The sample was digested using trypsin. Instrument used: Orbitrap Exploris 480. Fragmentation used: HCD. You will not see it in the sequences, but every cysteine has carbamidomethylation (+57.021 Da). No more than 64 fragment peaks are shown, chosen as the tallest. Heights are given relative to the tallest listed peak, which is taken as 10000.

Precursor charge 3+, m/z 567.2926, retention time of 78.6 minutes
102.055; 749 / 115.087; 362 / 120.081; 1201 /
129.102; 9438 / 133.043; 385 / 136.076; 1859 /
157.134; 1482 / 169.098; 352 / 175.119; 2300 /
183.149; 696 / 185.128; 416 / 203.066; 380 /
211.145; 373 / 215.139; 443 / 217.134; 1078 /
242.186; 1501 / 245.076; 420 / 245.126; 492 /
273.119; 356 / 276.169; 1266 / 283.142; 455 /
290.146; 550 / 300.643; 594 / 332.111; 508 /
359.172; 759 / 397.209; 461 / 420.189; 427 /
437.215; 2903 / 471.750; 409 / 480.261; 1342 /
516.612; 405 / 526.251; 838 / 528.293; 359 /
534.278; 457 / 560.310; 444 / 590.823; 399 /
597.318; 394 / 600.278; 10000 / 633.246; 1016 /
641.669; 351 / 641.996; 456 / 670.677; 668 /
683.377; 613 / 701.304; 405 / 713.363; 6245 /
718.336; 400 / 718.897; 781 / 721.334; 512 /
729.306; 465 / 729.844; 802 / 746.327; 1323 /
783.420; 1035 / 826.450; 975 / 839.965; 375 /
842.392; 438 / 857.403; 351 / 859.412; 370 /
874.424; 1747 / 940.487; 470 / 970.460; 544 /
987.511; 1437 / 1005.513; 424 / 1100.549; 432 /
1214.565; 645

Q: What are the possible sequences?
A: LKPFNCNLLYFDR
Match confidence: almost certain
Could also be: n/a

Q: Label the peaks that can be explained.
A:
ion	m/z
imm F	120.08
imm C(cam)	133.04
imm Y	136.08
y1	175.12
internal PF-CO	217.13
b2	242.19
internal PF	245.13
y2-NH3	273.12
y2	290.15
y4²⁺	300.64
internal PFN	359.17
y3-NH3	420.19
y3	437.22
y4	600.28
internal PFNCN	633.25
y5	713.36
y11-NH3²⁺	721.33
y11²⁺	729.84
internal PFNCNL	746.33
y6	826.45
b7-NH3	857.40
b7	874.42
y7	940.49
b8	987.51
y9	1214.57

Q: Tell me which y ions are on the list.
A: y1, y2, y3, y4, y5, y6, y7, y9 and y11.